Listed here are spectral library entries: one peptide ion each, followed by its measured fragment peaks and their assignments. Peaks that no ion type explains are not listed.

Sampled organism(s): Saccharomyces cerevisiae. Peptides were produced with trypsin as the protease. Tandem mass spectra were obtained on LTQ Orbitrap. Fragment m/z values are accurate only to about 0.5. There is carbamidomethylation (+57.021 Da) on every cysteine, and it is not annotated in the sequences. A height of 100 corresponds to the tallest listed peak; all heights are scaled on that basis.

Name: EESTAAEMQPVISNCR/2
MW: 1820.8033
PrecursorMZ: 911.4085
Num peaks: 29
449.26 5 y3
500.15 5 b5-18
536.33 73 y4
537.39 8 y4 13C
571.24 8 b6-18
649.31 13 y5
700.23 13 b7-18
701.34 3 b7-18 13C
748.46 5 y6
782.55 5 y14^2+
831.27 10 b8-18
832.35 3 b8-18 13C
845.54 100 y7
846.53 27 y7 13C
849.30 11 b8
959.25 15 b9-18
973.50 34 y8
974.55 10 y8 13C
977.31 25 b9
978.34 6 b9 13C
1104.52 25 y9
1105.52 4 y9 13C
1173.41 8 b11
1233.59 16 y10
1234.55 7 y10 13C
1286.44 23 b12
1304.56 16 y11
1305.66 7 y11 13C
1647.68 3 b15
Match confidence: very strong, 99%

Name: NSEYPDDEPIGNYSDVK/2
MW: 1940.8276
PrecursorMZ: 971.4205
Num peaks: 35
331.16 7 b3
476.36 6 b4-18
494.04 7 b4
611.44 4 y5
725.10 21 y13^2+ or y6
782.49 15 y7
783.58 2 y7 13C
806.54 35 y14^2+
821.29 4 b7
871.07 5 y15^2+
895.61 2 y8
914.57 4 y16^2+
922.44 2 a8
932.34 5 b8-18
933.32 7 b8-17
950.31 14 b8
951.34 3 b8 13C
992.47 34 y9
1103.54 2 y10-18
1121.64 13 y10
1122.66 2 y10 13C
1143.49 3 b10-17
1160.56 7 b10
1236.56 7 y11
1313.55 1 b12-18
1331.70 4 b12
1430.62 2 y13-18
1431.58 3 y13-17
1448.64 100 y13
1449.70 24 y13 13C
1494.52 3 b13
1611.72 9 y14
1612.89 4 y14 13C
1795.63 6 b16
1796.62 1 b16 13C
Match confidence: very strong, 99%

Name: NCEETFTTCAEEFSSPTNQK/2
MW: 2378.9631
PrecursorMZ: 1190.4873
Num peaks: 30
587.34 65 y5
674.34 49 y6
763.24 19 b6-18
864.39 11 b7-18
908.40 62 y8
965.28 12 b8-18
1037.41 43 y9
1038.51 8 y9 13C
1125.42 12 b9-18
1166.49 30 y10
1167.54 8 y10 13C
1237.56 37 y11
1325.34 11 b11-18
1343.48 17 b11
1397.49 57 y12
1398.60 10 y12 13C
1454.53 13 b12-18
1472.39 26 b12
1498.61 60 y13
1499.48 9 y13 13C
1599.64 100 y14
1600.68 16 y14 13C
1601.47 20 b13-18
1602.35 11 b13-18 13C
1619.41 27 b13
1746.68 31 y15
1775.58 34 b15-18
1793.54 30 b15
1794.47 10 b15 13C
1847.88 24 y16
Match confidence: very strong, 99%